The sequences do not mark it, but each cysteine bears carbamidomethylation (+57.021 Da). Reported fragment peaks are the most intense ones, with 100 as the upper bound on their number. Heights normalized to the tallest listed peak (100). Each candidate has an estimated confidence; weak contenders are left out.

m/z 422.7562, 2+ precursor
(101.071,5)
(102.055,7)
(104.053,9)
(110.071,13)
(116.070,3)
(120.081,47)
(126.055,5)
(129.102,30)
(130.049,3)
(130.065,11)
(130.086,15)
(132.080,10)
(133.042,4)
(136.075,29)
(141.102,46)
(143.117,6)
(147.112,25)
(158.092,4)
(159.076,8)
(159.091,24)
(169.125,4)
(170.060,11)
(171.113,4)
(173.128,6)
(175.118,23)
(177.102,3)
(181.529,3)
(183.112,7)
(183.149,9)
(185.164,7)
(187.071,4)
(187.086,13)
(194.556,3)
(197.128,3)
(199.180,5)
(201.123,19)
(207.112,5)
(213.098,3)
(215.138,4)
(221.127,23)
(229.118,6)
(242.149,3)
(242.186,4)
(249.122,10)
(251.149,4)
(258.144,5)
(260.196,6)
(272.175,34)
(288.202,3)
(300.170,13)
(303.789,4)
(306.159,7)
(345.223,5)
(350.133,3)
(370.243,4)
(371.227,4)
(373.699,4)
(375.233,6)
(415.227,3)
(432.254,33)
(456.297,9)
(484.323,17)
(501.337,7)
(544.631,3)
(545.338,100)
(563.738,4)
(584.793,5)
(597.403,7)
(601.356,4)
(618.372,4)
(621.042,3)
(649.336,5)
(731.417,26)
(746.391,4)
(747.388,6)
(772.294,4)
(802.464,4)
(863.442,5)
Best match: IWISGLR, probability 98%
Error: +1.4 ppm
Intensity explained: 33%
Cleavages seen: 6 of 6
Order not shown by the fragments: none
Peak assignments: 545.338 [y5], 272.175 [a2], 432.254 [y4], 731.417 [y6], 159.091 [imm. W], 175.118 [y1], 300.170 [b2], 258.144 [int(ISG)], 345.223 [y3], 371.227 [int(ISGL)], 158.092 [y1-17], 288.202 [y2], 415.227 [y4-17]

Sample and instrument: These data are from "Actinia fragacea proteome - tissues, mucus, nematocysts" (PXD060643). The sample derives from Actinia fragacea. Conditions of this sample: material: nematocysts; extract: SDT buffer protein extract, trypsin digest. Protein digestion was performed with trypsin. Spectra were acquired on Q Exactive HF.